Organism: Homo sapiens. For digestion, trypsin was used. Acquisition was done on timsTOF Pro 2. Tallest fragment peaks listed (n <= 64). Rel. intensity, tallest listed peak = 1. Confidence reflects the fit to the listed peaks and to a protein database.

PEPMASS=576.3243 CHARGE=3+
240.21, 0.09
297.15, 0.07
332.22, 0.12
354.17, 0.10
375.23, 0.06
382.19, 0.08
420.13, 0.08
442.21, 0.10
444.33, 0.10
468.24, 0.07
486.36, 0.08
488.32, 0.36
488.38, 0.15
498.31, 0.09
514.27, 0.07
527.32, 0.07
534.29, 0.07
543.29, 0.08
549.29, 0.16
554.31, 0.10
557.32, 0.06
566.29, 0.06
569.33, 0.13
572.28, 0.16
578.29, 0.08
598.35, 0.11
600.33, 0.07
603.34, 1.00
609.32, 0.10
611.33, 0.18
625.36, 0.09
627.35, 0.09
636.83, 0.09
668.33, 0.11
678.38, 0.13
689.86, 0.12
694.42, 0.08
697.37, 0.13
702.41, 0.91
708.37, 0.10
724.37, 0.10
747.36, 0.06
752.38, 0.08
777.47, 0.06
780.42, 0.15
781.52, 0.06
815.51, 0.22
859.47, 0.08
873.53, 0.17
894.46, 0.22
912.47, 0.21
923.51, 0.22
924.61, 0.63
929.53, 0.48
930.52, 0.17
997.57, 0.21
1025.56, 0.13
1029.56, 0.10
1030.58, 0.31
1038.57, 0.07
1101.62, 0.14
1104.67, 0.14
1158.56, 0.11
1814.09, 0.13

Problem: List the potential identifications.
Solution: LLEAQAATGGIVDLLSR, confident, 99%

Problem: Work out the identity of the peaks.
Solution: [(603.34, "y5"), (702.41, "y6"), (929.53, "y9"), (488.32, "y4"), (1030.58, "y10"), (815.51, "y7"), (894.46, "b10-H2O"), (912.47, "b10"), (780.42, "b8-H2O"), (1101.62, "y11"), (697.37, "b7"), (1025.56, "b11"), (609.32, "b6-NH3"), (375.23, "y3")]

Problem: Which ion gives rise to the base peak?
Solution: What appears at m/z 603.34 is y5, namely the last 5 residues (DLLSR), charge 1+.

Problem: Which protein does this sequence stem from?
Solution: Envoplakin (EVPL, Q92817), residues 1858 to 1874.

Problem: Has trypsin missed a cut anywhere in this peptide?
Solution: There are none.

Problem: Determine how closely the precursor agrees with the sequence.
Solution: The deviation from the calculated m/z of 576.3281 is -6.6 ppm.